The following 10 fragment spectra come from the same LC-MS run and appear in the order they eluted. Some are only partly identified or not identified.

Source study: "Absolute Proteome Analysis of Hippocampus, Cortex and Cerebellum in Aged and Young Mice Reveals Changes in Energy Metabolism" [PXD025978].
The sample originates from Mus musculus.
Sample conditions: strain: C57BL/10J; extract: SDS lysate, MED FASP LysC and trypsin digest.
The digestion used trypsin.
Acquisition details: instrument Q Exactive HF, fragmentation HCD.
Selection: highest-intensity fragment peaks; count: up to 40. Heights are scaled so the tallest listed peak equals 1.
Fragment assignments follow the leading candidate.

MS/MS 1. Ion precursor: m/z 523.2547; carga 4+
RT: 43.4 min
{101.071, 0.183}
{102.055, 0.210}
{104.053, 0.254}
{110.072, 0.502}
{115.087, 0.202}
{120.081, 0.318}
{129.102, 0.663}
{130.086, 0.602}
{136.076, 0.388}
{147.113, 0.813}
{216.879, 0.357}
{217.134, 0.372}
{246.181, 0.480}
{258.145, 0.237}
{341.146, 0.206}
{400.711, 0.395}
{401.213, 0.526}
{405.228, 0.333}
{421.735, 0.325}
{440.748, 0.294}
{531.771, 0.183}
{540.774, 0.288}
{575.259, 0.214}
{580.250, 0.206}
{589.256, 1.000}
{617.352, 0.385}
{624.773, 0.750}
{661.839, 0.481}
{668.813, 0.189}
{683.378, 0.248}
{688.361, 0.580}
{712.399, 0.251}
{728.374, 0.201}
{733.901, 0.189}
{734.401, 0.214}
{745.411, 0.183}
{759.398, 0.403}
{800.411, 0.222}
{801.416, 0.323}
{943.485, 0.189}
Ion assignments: 147.113 y1, 617.352 y5, 745.411 y6, 421.735 y7(2+), 589.256 b10(2+), 624.773 b11(2+), 129.102 y1-H2O, 130.086 y1-NH3, 258.145 y2-H2O, 580.250 b10-H2O(2+), 341.146 int PQD, 101.071 immonium Q, 102.055 immonium E, 104.053 immonium M, 110.072 immonium H, 136.076 immonium Y
Candidates:
* MSQHYRTGSEAPQDLLEK, probability 0.90
Mods: none
Observed mass: 2088.990 Da

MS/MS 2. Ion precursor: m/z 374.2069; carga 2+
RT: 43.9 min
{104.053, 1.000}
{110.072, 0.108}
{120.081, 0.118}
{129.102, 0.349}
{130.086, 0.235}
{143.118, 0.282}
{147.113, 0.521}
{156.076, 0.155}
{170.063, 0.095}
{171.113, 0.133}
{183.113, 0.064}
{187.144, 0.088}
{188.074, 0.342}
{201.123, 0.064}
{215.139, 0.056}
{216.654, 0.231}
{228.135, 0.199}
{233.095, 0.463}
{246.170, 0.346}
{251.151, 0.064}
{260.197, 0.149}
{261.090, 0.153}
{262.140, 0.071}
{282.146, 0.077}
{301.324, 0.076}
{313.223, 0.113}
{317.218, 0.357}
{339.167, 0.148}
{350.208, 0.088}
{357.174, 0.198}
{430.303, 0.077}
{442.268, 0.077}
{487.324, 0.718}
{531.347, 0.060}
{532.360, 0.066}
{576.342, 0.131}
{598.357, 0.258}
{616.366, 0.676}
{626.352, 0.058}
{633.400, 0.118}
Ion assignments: 147.113 y1, 260.197 y2, 317.218 y3, 430.303 y4, 487.324 y5, 616.366 y6, 261.090 b2, 129.102 y1-H2O, 130.086 y1-NH3, 598.357 y6-H2O, 233.095 a2, 143.118 int GI-CO, 171.113 int GI, 228.135 int GIG, 357.174 int EGIG, 104.053 immonium M
Candidates:
* MEGIGLK, probability 0.99
Mods: none
Observed mass: 746.399 Da

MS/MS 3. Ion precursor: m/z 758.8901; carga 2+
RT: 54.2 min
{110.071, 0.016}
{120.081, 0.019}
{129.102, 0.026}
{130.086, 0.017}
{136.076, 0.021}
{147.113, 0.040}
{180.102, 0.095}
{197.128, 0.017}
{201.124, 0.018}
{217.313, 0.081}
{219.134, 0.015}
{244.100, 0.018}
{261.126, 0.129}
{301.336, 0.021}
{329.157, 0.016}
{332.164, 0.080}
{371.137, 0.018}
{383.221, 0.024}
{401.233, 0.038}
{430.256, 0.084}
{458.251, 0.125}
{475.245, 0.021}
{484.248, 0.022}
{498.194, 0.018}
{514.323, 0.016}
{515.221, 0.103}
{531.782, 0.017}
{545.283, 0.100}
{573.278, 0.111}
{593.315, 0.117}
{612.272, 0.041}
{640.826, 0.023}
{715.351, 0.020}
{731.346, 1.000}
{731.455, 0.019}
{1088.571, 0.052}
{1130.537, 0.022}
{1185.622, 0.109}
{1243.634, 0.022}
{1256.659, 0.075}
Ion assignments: 219.134 y2, 1088.571 y11, 1185.622 y12, 593.315 y12(2+), 1256.659 y13, 261.126 b2, 332.164 b3, 201.124 y2-H2O, 197.128 b2-CH4SO, 640.826 b13-H2O(2+)
Candidates:
* IM[Oxidation]APPGGRSNITSLS, probability 0.90
Mods: oxidation on M2
Observed mass: 1515.766 Da

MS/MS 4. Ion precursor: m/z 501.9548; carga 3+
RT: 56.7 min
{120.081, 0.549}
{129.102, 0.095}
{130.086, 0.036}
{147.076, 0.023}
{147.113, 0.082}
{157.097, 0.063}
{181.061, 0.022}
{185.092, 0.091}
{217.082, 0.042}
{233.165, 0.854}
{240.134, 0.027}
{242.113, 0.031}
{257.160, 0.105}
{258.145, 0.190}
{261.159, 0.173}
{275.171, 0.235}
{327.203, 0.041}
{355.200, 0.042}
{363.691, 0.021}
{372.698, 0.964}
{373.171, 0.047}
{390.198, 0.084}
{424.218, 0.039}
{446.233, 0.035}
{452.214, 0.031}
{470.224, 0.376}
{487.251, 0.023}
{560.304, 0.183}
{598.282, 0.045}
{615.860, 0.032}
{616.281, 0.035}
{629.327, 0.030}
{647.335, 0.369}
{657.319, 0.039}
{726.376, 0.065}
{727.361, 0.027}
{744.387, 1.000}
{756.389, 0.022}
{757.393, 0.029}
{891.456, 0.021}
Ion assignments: 147.113 y1, 615.860 y11(2+), 129.102 y1-H2O, 130.086 y1-NH3, 147.076 a2
Candidates:
* SSVTSTGNQLLRLK, probability 0.60
* none of these, probability 0.40
Observed mass: 1502.843 Da

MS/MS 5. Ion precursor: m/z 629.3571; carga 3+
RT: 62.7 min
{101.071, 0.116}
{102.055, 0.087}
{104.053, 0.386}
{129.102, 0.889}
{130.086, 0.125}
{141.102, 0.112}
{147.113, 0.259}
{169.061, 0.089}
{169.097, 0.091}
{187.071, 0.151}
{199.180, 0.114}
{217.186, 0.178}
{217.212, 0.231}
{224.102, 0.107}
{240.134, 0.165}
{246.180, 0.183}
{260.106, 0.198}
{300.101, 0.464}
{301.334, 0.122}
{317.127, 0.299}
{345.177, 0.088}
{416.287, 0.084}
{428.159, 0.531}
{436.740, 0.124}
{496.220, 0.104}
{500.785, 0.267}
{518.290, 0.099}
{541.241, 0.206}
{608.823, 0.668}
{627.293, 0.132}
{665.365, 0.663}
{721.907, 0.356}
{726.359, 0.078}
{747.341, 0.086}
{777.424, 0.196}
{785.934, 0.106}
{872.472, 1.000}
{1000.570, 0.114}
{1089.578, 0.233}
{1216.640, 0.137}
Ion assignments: 147.113 y1, 129.102 y1-H2O, 130.086 y1-NH3, 102.055 a1, 101.071 immonium Q
Candidates:
* ELRQHGPPSIVVAIAGNK, probability 0.60
* none of these, probability 0.40
Observed mass: 1885.049 Da

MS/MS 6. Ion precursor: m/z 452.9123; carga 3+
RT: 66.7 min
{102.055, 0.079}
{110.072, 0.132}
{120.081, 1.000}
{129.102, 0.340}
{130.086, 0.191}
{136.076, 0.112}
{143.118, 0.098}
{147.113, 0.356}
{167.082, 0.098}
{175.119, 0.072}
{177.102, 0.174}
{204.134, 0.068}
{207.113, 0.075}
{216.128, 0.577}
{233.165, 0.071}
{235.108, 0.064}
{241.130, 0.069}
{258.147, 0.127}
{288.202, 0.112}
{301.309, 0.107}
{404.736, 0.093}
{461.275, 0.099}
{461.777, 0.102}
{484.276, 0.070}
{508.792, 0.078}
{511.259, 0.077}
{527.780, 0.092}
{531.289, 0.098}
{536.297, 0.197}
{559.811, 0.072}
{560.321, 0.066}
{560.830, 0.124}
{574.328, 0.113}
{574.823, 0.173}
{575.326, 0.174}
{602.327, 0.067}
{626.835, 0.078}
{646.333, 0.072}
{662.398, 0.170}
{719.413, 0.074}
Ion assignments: 175.119 y1, 288.202 y2, 531.289 y4, 602.327 y5, 536.297 y9(2+), 527.780 y9-NH3(2+), 258.147 a3, 102.055 immonium E
Candidates:
* DGLARELANEIR, probability 0.90
Mods: none
Observed mass: 1355.715 Da

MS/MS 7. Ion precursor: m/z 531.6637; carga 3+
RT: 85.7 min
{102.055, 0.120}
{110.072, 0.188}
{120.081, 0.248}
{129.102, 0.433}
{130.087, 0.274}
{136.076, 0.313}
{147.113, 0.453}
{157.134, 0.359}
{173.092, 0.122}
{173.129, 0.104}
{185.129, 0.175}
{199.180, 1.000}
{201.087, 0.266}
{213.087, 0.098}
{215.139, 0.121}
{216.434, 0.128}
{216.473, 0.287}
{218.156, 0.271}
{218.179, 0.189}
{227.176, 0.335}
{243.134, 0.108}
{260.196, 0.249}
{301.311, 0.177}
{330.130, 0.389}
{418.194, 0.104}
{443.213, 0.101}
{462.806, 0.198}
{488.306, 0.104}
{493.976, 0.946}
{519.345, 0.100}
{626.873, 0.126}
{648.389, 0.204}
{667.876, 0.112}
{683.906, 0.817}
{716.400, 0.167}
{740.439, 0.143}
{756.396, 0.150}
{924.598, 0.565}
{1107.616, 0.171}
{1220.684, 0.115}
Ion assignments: 147.113 y1, 260.196 y2, 924.598 y8, 462.806 y8(2+), 519.345 y9(2+), 648.389 y11(2+), 683.906 y12(2+), 227.176 b2, 129.102 y1-H2O, 130.087 y1-NH3, 199.180 a2, 157.134 int LA-CO, 173.092 int AE-CO, 185.129 int LA, 201.087 int AE, 215.139 int EL-CO, 243.134 int EL, 330.130 int AEE, 443.213 int LAEE, 102.055 immonium E
Candidates:
* LLAEELPLRQGILK, probability 0.99
Mods: none
Observed mass: 1591.969 Da

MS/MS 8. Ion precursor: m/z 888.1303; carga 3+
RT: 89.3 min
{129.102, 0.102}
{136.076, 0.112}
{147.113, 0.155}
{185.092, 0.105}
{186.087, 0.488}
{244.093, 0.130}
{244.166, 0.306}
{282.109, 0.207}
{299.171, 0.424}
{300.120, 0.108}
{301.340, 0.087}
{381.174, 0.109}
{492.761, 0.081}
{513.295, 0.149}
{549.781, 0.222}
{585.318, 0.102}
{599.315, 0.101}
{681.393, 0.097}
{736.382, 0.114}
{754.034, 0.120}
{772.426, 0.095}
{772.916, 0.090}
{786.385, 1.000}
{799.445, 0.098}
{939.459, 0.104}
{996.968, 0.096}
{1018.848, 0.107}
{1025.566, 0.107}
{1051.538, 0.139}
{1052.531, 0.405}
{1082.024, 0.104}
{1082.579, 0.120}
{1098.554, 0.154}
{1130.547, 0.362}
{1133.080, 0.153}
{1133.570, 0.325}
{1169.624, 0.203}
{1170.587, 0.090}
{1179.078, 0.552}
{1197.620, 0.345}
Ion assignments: 147.113 y1, 244.166 y2, 1051.538 y18(2+), 1133.080 y19(2+), 186.087 b2, 299.171 b3, 129.102 y1-H2O, 136.076 immonium Y
Candidates:
* GQLVYGQLMEPVNRENFTQTLPK, probability 0.90
Mods: none
Observed mass: 2661.369 Da

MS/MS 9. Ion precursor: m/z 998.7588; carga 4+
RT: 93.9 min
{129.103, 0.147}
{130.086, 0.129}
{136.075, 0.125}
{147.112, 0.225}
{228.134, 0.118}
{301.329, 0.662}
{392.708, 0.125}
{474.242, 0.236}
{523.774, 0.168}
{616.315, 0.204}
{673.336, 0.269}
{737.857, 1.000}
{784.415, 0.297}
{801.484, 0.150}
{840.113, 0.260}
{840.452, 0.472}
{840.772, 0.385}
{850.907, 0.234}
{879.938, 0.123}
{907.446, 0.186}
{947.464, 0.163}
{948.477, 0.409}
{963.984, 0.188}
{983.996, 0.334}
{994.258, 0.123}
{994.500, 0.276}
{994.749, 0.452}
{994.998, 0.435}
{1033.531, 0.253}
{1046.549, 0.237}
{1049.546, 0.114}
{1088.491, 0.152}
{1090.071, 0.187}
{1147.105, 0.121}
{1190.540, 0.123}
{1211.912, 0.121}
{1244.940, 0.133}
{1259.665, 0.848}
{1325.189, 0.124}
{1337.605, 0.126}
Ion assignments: 147.112 y1, 801.484 y8, 879.938 y16(2+), 948.477 y17(2+), 983.996 y18(2+), 1033.531 y19(2+), 1090.071 y20(2+), 1259.665 y23(2+), 840.113 y23(3+), 784.415 b6, 392.708 b6(2+), 947.464 b7, 474.242 b7(2+), 1046.549 b8, 523.774 b8(2+), 616.315 b10(2+), 673.336 b11(2+), 737.857 b12(2+), 850.907 b14(2+), 907.446 b15(2+), 963.984 b16(2+), 1211.912 b32(3+), 1244.940 b33(3+), 129.103 y1-H2O, 130.086 y1-NH3, 994.258 parent-H2O(4+), 994.500 parent-NH3(4+), 228.134 int QV, 136.075 immonium Y, 840.452 y23(3+) 13C, 994.749 parent-NH3(4+) 13C, 994.998 parent-NH3(4+) 13C2
Candidates:
* YVDRIHYVGQNEPELLVAHAYTRYMGDLSGGQVLK, probability 0.90
Mods: none
Observed mass: 3991.006 Da

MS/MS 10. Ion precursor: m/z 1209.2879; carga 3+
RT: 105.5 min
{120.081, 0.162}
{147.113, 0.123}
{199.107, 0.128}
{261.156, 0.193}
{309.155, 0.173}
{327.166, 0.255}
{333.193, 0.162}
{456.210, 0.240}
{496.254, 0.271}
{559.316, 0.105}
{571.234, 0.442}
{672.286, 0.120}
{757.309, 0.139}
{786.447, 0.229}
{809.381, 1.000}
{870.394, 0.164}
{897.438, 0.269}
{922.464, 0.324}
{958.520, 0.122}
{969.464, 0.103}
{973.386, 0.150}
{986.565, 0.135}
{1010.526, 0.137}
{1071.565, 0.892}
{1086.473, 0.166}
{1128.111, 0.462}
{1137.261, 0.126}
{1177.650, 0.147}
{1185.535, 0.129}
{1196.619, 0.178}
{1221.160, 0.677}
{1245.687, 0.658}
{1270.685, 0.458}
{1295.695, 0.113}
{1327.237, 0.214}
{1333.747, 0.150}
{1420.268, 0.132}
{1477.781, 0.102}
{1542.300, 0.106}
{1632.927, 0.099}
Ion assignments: 147.113 y1, 333.193 y2, 496.254 y3, 809.381 y6, 922.464 y7, 1245.687 y10, 958.520 y17(2+), 1071.565 y19(2+), 1128.111 y20(2+), 1177.650 y21(2+), 1221.160 y22(2+), 1270.685 y23(2+), 1327.237 y24(2+), 1420.268 y25(2+), 1477.781 y26(2+), 1542.300 y27(2+), 1137.261 y30(3+), 672.286 b6, 973.386 b8, 1086.473 b9, 1185.535 b10, 199.107 int TP, 309.155 int PTQ-H2O, 327.166 int PTQ, 456.210 int PTQE, 571.234 int PTQED, 757.309 int PTQEDW
Candidates:
* DTPTQEDWLVSVLPEGSRVGVDPLIIPTDYWK, probability 0.99
Mods: none
Observed mass: 3624.842 Da